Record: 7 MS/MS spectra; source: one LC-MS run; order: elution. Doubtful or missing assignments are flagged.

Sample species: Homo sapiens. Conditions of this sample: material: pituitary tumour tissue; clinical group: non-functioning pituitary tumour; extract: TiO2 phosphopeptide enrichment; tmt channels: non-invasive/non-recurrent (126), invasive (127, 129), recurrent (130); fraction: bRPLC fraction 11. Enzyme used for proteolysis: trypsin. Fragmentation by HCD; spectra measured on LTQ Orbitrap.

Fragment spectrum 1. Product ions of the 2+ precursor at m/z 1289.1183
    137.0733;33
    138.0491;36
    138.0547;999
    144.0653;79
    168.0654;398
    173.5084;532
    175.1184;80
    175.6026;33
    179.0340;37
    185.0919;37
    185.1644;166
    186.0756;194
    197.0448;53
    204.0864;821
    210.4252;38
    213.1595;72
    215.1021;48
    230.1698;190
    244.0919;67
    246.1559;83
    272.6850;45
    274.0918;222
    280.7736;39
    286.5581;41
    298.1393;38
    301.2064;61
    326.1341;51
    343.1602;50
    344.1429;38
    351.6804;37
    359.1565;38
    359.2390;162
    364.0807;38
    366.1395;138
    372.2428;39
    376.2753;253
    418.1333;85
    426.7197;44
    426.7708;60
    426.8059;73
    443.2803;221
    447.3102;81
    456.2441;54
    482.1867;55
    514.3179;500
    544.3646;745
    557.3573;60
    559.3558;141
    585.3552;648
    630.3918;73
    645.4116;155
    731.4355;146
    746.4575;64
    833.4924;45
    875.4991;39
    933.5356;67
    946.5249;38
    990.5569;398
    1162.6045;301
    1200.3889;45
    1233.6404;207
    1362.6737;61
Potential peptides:
#1 (tmt)-QDVANNTNEEAGDGTTTATVLAR (confidence 0.90)
Matched peaks:
| m/z | ion |
|---|---|
| 175.1184 | y1+ |
| 246.1559 | y2+ |
| 359.2390 | y3+ |
| 559.3558 | y5+ |
| 630.3918 | y6+ |
| 731.4355 | y7+ |
| 933.5356 | y9+ |
| 990.5569 | y10+ |
| 1162.6045 | y12+ |
| 1233.6404 | y13+ |
| 1362.6737 | y14+ |
| 230.1698 | tag ion |

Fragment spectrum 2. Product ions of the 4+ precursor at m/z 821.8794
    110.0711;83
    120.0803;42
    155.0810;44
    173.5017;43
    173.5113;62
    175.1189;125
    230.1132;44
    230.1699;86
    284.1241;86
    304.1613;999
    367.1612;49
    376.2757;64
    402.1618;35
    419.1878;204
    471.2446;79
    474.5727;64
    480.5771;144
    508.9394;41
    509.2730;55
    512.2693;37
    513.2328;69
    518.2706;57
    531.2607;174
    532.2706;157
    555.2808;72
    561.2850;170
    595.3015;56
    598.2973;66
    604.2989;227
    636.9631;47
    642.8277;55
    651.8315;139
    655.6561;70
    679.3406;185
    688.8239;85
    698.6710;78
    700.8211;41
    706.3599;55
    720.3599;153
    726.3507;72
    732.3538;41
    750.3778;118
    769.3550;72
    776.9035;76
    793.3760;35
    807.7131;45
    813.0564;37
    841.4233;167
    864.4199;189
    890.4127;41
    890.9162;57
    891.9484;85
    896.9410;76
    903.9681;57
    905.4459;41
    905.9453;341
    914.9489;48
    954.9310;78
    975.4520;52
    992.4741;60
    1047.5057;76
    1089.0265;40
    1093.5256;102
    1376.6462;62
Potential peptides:
#1 (tmt)-GEDSS(ph)EEK(tmt)HLEEPGETQNAFLN(deam)ER (confidence 0.85)
Matched peaks:
| m/z | ion |
|---|---|
| 175.1189 | y1+ |
| 304.1613 | y2+ |
| 419.1878 | y3+ |
| 532.2706 | y4+ |
| 679.3406 | y5+ |
| 750.3778 | y6+ |
| 864.4199 | y7+ |
| 992.4741 | y8+ |
| 1093.5256 | y9+ |
| 1376.6462 | y12+ |
| 688.8239 | y12++ |
| 531.2607 | b3+ |
| 700.8211 | b8++ |
| 769.3550 | b9++ |
| 513.2328 | b9+++ |
| 890.4127 | b11++ |
| 954.9310 | b12++ |
| 636.9631 | b12+++ |
| 402.1618 | y3-NH3+ |
| 975.4520 | y8-NH3+ |
| 651.8315 | b8-H3PO4++ |
| 720.3599 | b9-H3PO4++ |
| 776.9035 | b10-H3PO4++ |
| 841.4233 | b11-H3PO4++ |
| 905.9453 | b12-H3PO4++ |
| 1047.5057 | b15-H3PO4++ |
| 155.0810 | internal PG |
| 230.1132 | internal TQ |
| 284.1241 | internal EPG |
| 110.0711 | imm H |
| 120.0803 | imm F |
| 230.1699 | tag ion |
| 890.9162 | b11++ iso1 |

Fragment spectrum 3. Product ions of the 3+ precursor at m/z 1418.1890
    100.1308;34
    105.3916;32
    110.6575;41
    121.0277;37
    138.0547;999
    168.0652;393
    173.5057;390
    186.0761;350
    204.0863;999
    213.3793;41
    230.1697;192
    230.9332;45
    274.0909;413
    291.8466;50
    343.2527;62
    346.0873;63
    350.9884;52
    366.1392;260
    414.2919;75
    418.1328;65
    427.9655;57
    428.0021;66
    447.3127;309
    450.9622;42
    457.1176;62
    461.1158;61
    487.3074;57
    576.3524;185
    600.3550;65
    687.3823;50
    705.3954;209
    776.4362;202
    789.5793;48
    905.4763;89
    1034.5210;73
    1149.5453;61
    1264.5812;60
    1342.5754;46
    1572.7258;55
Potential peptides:
#1 (tmt)-LAADEDDDDDDEEDDDEDDDDDDFDDEEAEEK(tmt)A (confidence 0.90)
Matched peaks:
| m/z | ion |
|---|---|
| 447.3127 | y2+ |
| 576.3524 | y3+ |
| 705.3954 | y4+ |
| 776.4362 | y5+ |
| 905.4763 | y6+ |
| 1034.5210 | y7+ |
| 1149.5453 | y8+ |
| 1264.5812 | y9+ |
| 343.2527 | b1+ |
| 414.2919 | b2+ |
| 600.3550 | b4+ |
| 687.3823 | y4-H2O+ |
| 346.0873 | internal DDD |
| 461.1158 | internal DDDD |
| 230.1697 | tag ion |

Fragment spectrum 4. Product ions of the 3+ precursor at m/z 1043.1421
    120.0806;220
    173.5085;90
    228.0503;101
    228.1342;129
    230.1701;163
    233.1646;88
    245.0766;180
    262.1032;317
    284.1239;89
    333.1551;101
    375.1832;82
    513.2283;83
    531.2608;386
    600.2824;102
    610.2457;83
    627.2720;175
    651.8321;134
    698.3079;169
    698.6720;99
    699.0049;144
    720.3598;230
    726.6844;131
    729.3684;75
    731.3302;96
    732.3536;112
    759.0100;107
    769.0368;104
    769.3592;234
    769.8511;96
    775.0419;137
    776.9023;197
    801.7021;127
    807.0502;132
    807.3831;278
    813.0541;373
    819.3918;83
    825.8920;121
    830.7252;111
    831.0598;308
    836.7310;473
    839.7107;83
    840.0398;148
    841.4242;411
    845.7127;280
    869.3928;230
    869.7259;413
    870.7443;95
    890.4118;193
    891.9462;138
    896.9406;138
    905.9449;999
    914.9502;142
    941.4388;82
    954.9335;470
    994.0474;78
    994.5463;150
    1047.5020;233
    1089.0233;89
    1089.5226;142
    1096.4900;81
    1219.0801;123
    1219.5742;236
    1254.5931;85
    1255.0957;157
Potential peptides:
#1 (tmt)-GEDS(ph)SEEK(tmt)HLEEPGETQNAFLNE (confidence 0.60)
#2 (tmt)-GEDSS(ph)EEK(tmt)HLEEPGETQNAFLNE (confidence 0.40)
Matched peaks (best match):
| m/z | ion |
|---|---|
| 262.1032 | y2+ |
| 375.1832 | y3+ |
| 531.2608 | b3+ |
| 825.8920 | b10++ |
| 890.4118 | b11++ |
| 954.9335 | b12++ |
| 1096.4900 | b15++ |
| 245.0766 | y2-NH3+ |
| 600.2824 | b4-H3PO4+ |
| 651.8321 | b8-H3PO4++ |
| 720.3598 | b9-H3PO4++ |
| 776.9023 | b10-H3PO4++ |
| 841.4242 | b11-H3PO4++ |
| 905.9449 | b12-H3PO4++ |
| 1047.5020 | b15-H3PO4++ |
| 1219.0801 | b18-H3PO4++ |
| 1254.5931 | b19-H3PO4++ |
| 228.1342 | internal LN |
| 284.1239 | internal EPG |
| 333.1551 | internal NAF |
| 513.2283 | internal PGETQ |
| 627.2720 | internal PGETQN |
| 120.0806 | imm F |
| 230.1701 | tag ion |
| 1219.5742 | b18-H3PO4++ iso1 |
| 1255.0957 | b19-H3PO4++ iso1 |

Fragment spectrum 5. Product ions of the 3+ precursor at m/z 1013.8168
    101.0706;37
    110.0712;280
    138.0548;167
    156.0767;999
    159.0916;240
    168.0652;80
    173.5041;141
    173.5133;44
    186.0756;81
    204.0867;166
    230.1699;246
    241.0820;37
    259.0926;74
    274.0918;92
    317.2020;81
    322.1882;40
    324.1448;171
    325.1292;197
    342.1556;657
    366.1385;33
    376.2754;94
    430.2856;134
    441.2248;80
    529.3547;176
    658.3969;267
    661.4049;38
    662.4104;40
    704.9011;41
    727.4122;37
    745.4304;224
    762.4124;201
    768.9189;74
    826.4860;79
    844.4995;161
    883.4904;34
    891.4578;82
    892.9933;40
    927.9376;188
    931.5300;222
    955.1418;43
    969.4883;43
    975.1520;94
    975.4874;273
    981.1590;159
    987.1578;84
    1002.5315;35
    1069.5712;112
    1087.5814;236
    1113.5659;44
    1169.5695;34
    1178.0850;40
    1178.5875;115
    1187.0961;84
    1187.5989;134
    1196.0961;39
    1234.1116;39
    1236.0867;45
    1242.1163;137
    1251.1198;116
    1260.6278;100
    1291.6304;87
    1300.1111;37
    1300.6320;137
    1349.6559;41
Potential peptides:
#1 (tmt)-SLVESVSSS(ph)PNK(tmt)ESNEEEQVWH (confidence 0.85)
#2 (tmt)-SLVESVSS(ph)SPNK(tmt)ESNEEEQVWH (confidence 0.10)
Matched peaks (best match):
| m/z | ion |
|---|---|
| 156.0767 | y1+ |
| 342.1556 | y2+ |
| 441.2248 | y3+ |
| 927.9376 | y13++ |
| 317.2020 | b1+ |
| 430.2856 | b2+ |
| 529.3547 | b3+ |
| 658.3969 | b4+ |
| 745.4304 | b5+ |
| 844.4995 | b6+ |
| 931.5300 | b7+ |
| 1236.0867 | b18++ |
| 1300.1111 | b19++ |
| 1349.6559 | b20++ |
| 324.1448 | y2-H2O+ |
| 727.4122 | b5-H2O+ |
| 826.4860 | b6-H2O+ |
| 1087.5814 | b9-H3PO4+ |
| 892.9933 | b13-H3PO4++ |
| 1187.0961 | b18-H3PO4++ |
| 1251.1198 | b19-H3PO4++ |
| 981.1590 | precursor-H3PO4+++ |
| 241.0820 | internal EE-H2O |
| 259.0926 | internal EE |
| 101.0706 | imm Q |
| 110.0712 | imm H |
| 159.0916 | imm W |
| 230.1699 | tag ion |
| 1187.5989 | b18-H3PO4++ iso1 |

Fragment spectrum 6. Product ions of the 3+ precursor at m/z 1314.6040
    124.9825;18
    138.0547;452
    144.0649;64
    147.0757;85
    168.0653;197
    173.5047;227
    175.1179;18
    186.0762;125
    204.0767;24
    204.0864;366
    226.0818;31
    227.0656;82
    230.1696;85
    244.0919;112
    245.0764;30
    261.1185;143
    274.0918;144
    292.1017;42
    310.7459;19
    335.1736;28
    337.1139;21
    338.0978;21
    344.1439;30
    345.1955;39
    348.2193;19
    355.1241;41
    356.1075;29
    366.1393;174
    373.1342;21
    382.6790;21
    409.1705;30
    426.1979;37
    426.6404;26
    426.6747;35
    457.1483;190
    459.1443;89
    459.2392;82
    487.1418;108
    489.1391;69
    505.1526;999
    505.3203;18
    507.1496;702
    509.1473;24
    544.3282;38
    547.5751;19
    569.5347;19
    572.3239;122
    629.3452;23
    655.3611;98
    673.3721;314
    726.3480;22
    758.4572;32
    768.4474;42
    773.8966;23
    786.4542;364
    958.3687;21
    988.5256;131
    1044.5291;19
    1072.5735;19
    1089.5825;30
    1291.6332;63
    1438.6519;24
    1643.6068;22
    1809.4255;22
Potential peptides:
#1 (tmt)-DNLTLW(ox)TSDM(ox)QGDGEEQNK(tmt)EALQDVEDENQ (confidence 0.40)
Matched peaks:
| m/z | ion |
|---|---|
| 147.0757 | y1+ |
| 261.1185 | y2+ |
| 345.1955 | b1+ |
| 459.2392 | b2+ |
| 572.3239 | b3+ |
| 673.3721 | b4+ |
| 786.4542 | b5+ |
| 988.5256 | b6+ |
| 1089.5825 | b7+ |
| 1291.6332 | b9+ |
| 1438.6519 | b10+ |
| 244.0919 | y2-NH3+ |
| 373.1342 | y3-NH3+ |
| 958.3687 | y8-H2O+ |
| 655.3611 | b4-H2O+ |
| 768.4474 | b5-H2O+ |
| 544.3282 | a3+ |
| 758.4572 | a5+ |
| 344.1439 | internal DVE |
| 230.1696 | tag ion |

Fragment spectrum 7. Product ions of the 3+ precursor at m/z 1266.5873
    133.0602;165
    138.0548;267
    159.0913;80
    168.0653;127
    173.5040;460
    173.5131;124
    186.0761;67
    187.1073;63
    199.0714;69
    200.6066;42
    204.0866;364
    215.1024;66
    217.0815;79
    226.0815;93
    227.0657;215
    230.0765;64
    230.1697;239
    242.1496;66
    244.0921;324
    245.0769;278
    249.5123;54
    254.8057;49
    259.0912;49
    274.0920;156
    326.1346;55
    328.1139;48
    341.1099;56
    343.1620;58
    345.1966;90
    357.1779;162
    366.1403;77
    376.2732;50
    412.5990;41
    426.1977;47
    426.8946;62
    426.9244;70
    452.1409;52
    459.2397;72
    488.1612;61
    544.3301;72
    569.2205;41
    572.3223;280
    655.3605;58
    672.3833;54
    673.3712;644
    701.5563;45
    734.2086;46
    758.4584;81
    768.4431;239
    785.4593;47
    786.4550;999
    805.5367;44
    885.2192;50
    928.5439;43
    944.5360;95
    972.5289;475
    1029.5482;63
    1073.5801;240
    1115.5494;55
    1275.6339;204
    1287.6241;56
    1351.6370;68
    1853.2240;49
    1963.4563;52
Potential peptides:
#1 (tmt)-DNLTLWTSDM(ox)QGDGEEQNK(tmt)EALQDVEDEN (confidence 0.90)
Matched peaks:
| m/z | ion |
|---|---|
| 133.0602 | y1+ |
| 345.1966 | b1+ |
| 459.2397 | b2+ |
| 572.3223 | b3+ |
| 673.3712 | b4+ |
| 786.4550 | b5+ |
| 972.5289 | b6+ |
| 1073.5801 | b7+ |
| 1275.6339 | b9+ |
| 244.0921 | y2-H2O+ |
| 245.0769 | y2-NH3+ |
| 488.1612 | y4-H2O+ |
| 655.3605 | b4-H2O+ |
| 768.4431 | b5-H2O+ |
| 544.3301 | a3+ |
| 758.4584 | a5+ |
| 944.5360 | a6+ |
| 187.1073 | internal DV-CO |
| 215.1024 | internal DV |
| 230.0765 | internal GDG |
| 242.1496 | internal LQ |
| 259.0912 | internal EE |
| 343.1620 | internal QDV |
| 357.1779 | internal LQD |
| 672.3833 | internal NK(tmt)EA |
| 159.0913 | imm W |
| 230.1697 | tag ion |